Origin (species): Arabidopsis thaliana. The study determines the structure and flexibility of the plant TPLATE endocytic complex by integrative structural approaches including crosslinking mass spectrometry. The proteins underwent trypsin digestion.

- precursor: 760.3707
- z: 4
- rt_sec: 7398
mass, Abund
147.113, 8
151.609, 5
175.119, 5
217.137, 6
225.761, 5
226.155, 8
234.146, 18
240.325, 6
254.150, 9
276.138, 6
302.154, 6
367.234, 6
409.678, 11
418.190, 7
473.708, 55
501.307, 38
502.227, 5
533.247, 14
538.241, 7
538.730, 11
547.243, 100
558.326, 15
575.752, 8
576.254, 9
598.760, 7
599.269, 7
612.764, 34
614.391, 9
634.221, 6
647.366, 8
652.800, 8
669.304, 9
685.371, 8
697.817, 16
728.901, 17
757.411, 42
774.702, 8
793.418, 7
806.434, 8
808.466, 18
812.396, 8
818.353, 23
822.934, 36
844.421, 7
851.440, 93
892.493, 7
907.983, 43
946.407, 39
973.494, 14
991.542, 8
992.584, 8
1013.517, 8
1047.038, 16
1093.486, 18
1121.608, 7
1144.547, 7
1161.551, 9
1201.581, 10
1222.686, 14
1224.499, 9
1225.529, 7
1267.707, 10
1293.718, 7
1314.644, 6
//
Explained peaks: 147.11 is y1; 234.15 is y2; 276.14 is internal QF; 302.15 is internal MLG; 409.68 is b7 2+; 473.71 is b8 2+; 501.31 is y5; 538.24 is b9-H2O 2+; 538.73 is b9-NH3 2+; 547.24 is b9 2+; 612.76 is b10 2+; 614.39 is y6; 634.22 is b5; 647.37 is y12 2+; 669.30 is b11 2+; 697.82 is b12 2+; 728.90 is y13 2+; 757.41 is y14 2+; 808.47 is y7; 818.35 is b7; 822.93 is y15 2+; 851.44 is y16 2+; 907.98 is y17 2+; 946.41 is b8; 973.49 is y18 2+; 992.58 is y9; 1047.04 is y19 2+; 1093.49 is b9; 1222.69 is y11; 1293.72 is y12
Peptide candidates:
- EHHDDLAQFMLGMGYATEALH(cam)LPGISK (highly likely)
Mods: carbamidomethylation on H21
Molecular formula: C134H204N36O41S2
Calculated monoisotopic mass: 3037.4426 Da
Mass error: +3.6 ppm
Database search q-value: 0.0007
Measured neutral mass: 3037.454 Da
Order not fixed by the main ion series: E1-D5, L6-A7, T17-E18, A19-L20, P23-I25